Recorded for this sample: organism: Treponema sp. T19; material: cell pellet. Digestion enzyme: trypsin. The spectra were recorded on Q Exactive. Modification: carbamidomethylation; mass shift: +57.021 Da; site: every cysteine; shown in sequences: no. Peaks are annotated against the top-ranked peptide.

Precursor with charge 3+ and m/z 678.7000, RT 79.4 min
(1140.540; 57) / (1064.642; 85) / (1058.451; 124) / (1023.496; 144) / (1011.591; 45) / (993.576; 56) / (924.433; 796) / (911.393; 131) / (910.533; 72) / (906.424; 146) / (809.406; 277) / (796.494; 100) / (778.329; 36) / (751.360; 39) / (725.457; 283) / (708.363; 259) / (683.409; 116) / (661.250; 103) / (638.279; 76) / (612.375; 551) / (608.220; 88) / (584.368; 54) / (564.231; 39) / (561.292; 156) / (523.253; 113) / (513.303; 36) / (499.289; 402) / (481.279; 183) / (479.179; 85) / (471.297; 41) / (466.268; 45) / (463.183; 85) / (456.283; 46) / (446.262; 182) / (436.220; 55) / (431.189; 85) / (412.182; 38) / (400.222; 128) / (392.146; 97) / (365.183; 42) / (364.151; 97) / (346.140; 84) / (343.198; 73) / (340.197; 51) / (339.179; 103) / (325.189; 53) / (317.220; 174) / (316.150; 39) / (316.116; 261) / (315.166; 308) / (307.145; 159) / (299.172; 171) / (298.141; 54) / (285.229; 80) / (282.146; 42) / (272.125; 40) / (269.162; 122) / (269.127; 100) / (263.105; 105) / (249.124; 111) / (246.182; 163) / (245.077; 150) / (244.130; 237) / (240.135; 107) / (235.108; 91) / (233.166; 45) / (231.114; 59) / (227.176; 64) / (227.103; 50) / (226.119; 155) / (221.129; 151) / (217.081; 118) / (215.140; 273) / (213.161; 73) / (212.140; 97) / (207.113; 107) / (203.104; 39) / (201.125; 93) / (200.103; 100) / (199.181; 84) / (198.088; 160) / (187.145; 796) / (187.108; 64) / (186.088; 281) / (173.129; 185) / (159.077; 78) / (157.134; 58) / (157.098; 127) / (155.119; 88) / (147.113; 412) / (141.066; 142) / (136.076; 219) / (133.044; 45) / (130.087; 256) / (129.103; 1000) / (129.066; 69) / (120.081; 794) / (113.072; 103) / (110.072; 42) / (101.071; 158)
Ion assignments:
101.071 → internal AG-CO
120.081 → imm F
129.066 → internal AG
129.103 → a2
130.087 → y1-NH3
141.066 → internal GT-H2O
147.113 → y1
157.098 → b2
159.077 → internal GT
173.129 → internal TV-CO
186.088 → internal AGG
199.181 → internal II-CO
201.125 → internal TV
213.161 → internal VI
217.081 → internal DT
221.129 → internal TF-CO
227.176 → internal II
231.114 → internal TF-H2O
235.108 → internal FD-CO
244.130 → a3
245.077 → internal DE
246.182 → y2
249.124 → internal TF
263.105 → internal FD
272.125 → b3
298.141 → internal TVD-H2O
299.172 → internal IAGG
315.166 → internal GGTV
316.116 → internal DEA
316.150 → internal TVD
317.220 → y3
343.198 → internal VDK
346.140 → internal DTF-H2O
364.151 → internal DTF
392.146 → internal FDE
400.222 → b4
446.262 → y4
456.283 → internal DKVI
463.183 → internal FDEA
471.297 → a5
479.179 → internal DTFD
481.279 → b5-H2O
499.289 → b5
561.292 → y5
612.375 → b6
708.363 → y6
725.457 → b7
796.494 → b8
809.406 → y7
906.424 → y8-H2O
910.533 → b10
924.433 → y8
993.576 → b11-H2O
1011.591 → b11
1023.496 → y9
ID: GVDKVIIAGGTVDTFDEAVK
Certainty: 0.99
Monoisotopic mass: 2033.0681 Da
Explained intensity: 69%
Bonds covered: 17 of 19
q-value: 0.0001
Protein match: NADP-dependent alcohol dehydrogenase (HMPREF9195_02200, A0AA87TDY3)
Residues: 181-200
Observed mass: 2033.078 Da